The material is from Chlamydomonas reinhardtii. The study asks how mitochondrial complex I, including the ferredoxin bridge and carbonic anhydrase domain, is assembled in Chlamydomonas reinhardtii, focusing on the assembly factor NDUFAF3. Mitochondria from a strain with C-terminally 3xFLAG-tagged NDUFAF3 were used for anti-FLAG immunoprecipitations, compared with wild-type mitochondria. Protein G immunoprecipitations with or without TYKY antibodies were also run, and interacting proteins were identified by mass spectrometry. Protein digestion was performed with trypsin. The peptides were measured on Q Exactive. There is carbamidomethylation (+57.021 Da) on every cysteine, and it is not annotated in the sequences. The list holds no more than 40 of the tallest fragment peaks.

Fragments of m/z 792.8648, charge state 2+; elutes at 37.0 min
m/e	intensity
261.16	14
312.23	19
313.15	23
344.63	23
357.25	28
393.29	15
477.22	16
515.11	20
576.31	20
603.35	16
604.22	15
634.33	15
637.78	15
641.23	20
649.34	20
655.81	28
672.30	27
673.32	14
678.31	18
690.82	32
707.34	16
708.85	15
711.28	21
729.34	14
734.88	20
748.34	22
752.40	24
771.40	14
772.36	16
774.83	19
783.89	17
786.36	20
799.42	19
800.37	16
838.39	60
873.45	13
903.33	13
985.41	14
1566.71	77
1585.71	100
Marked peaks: y7 = 838.39, y5 = 576.31, y6 = 707.34, y11 2+ = 673.32, b6-H2O = 729.34
Best match: (pyro)-QQQHLEMMSSLNR (confidence 90%)
Mods: cyclisation to pyroglutamate on the N-terminus; Chemical formula: C64H105N21O22S2; Theoretical neutral mass: 1583.7184 Da; Precursor mass error: -2.1 ppm; Intensity explained: 13%